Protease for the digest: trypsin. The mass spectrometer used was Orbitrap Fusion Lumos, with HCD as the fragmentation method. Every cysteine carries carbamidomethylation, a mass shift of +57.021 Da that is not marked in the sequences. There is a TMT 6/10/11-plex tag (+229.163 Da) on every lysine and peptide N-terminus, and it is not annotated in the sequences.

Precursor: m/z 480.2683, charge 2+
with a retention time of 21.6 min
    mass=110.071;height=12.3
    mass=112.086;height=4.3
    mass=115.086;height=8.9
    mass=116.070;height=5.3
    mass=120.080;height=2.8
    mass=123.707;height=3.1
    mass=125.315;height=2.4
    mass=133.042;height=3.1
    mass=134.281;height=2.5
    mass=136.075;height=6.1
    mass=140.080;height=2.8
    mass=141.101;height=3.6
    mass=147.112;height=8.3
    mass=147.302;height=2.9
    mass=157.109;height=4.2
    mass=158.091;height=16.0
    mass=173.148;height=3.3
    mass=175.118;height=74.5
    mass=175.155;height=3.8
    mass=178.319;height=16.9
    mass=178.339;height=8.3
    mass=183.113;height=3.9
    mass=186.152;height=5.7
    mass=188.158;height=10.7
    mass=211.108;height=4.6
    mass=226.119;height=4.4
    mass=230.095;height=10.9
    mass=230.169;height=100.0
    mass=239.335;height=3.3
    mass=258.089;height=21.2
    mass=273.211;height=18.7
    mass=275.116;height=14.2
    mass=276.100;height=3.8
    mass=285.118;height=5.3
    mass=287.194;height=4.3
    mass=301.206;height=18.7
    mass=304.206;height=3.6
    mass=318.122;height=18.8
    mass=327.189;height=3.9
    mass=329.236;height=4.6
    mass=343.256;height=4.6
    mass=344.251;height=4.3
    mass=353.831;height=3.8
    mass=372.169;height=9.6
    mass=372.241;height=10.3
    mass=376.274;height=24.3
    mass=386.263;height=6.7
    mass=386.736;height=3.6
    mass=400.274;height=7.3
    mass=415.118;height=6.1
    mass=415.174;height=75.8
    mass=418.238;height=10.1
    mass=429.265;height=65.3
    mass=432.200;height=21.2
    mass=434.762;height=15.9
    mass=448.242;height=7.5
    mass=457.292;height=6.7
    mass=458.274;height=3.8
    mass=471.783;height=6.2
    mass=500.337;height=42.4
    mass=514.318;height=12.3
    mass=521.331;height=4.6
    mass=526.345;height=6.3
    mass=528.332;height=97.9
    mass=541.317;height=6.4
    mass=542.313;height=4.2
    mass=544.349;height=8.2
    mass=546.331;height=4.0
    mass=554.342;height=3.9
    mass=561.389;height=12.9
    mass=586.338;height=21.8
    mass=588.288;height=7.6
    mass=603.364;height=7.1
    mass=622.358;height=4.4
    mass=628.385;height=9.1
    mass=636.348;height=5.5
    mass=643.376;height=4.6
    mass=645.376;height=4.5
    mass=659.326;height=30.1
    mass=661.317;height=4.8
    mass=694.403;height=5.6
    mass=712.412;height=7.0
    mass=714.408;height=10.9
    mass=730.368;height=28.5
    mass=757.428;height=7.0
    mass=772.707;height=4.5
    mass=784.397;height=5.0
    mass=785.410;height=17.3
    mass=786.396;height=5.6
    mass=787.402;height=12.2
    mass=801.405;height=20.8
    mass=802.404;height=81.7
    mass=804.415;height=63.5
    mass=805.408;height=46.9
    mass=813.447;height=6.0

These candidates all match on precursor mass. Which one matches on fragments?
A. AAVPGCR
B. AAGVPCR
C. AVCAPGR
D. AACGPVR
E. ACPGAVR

Final answer: B, AAGVPCR.

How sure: 0.85
Peak labels:
175.118  y1
432.200  y3
588.288  y5
659.326  y6
301.206  b1
372.241  b2
429.265  b3
528.332  b4
785.410  b6
157.109  y1-H2O
158.091  y1-NH3
318.122  y2-NH3
415.174  y3-NH3
273.211  a1
344.251  a2
500.337  a4
112.086  imm. R-NH3
133.042  imm. C(cam)
230.169  whole tag